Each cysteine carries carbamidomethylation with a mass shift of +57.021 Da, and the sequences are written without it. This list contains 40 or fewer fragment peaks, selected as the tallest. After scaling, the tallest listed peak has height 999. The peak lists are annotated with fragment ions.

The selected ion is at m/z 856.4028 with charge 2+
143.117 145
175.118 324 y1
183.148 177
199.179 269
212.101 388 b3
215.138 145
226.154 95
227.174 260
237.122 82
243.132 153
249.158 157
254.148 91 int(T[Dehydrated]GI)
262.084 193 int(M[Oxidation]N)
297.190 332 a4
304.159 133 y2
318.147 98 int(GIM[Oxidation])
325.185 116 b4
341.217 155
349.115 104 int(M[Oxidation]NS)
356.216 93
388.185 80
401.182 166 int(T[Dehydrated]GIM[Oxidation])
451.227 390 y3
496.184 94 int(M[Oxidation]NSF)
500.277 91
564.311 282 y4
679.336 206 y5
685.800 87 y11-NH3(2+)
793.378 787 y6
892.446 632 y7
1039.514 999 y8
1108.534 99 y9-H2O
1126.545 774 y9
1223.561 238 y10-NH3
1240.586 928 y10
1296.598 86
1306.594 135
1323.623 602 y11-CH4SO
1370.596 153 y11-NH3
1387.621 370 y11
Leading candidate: AT[Dehydrated]GIM[Oxidation]NSFVNDIFER
Confidence: high
Mods: dehydration on T2 and oxidation on M5; Elemental formula: C75H114N20O24S; Theoretical neutral mass: 1710.8036 Da; Precursor error: -7.3 ppm; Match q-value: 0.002; Source protein: Core Histone H2A/H2B/H3 domain-containing protein (H2bc22, Q8C622); Protein's organism: Mus musculus; Order not shown by the fragments: A1-G3

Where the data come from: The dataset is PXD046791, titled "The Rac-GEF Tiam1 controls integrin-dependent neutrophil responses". The specimen is from Mus musculus. The digestion used trypsin. MS/MS on Orbitrap Fusion Lumos, fragmentation by HCD.